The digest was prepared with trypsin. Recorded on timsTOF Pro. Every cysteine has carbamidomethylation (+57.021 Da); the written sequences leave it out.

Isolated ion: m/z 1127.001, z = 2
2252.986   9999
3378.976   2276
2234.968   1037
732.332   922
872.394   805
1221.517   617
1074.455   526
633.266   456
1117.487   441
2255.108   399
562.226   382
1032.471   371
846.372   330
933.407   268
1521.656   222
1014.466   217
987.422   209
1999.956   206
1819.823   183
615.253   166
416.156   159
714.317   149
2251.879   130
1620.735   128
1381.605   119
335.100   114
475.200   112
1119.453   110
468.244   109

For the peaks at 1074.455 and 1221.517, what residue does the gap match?
They sit 147.062 apart, and that matches phenylalanine (F) (residue mass 147.068).

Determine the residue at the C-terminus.
Residue: lysine (K).

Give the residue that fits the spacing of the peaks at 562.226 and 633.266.
It works out to 71.040, which fits alanine (A) (residue mass 71.037).

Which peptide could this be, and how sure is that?
SCSVQAVNSVFSDPCFGTYK [0.99]

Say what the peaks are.
468.244 [y4], 872.394 [y7], 987.422 [y8], 1074.455 [y9], 1221.517 [y10], 1521.656 [y13], 1620.735 [y14], 1819.823 [y16], 335.100 [b3], 562.226 [b5], 633.266 [b6], 732.332 [b7], 846.372 [b8], 933.407 [b9], 1032.471 [b10], 1381.605 [b13], 416.156 [b4-H2O], 615.253 [b6-H2O], 714.317 [b7-H2O], 1014.466 [b10-H2O], 2252.986 [p]

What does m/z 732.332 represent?
The peak at m/z 732.332 is b7: the first 7 residues (SCSVQAV), charge 1+.

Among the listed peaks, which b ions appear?
b3, b5, b6, b7, b8, b9, b10 and b13.